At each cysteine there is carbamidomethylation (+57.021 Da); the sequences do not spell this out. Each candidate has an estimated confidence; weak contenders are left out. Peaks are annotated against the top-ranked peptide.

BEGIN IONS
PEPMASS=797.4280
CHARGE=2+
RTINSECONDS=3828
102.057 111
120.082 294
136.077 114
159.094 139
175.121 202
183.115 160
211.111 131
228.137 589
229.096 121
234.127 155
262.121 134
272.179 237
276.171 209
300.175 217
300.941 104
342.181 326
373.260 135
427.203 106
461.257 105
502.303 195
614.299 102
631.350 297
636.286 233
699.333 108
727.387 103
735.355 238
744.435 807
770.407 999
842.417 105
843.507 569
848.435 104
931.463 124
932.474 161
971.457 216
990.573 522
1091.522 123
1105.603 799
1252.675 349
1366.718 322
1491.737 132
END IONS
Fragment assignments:
ion	m/z
y1	175.121
y3	373.260
y4	502.303
y5	631.350
y6	744.435
y7	843.507
y8	990.573
y9	1105.603
y10	1252.675
y11	1366.718
b2	228.137
b3	342.181
b2-NH3	211.111
int NN	229.096
int NF-CO	234.127
int NF	262.121
imm E	102.057
imm F	120.082
Best candidate: LNNFDFVLEEVVR
Conf.: high, 99%
Mods: none | Elemental formula: C73H112N18O22 | Monoisotopic mass: 1592.8199 Da | Cleavages seen: 10 of 12 | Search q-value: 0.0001 | Organism: Carnobacterium maltaromaticum

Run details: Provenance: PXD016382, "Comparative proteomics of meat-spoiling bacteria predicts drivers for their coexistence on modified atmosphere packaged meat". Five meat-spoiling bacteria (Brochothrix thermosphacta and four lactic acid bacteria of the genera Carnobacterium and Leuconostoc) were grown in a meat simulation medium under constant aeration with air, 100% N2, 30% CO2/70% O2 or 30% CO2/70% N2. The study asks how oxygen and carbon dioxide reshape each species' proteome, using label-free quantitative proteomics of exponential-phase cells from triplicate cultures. Experimental condition: material: bacterial cells; medium: meat simulation medium; time: exponential growth phase. Digested with trypsin. MS/MS on Q Exactive HF-X, fragmentation by HCD.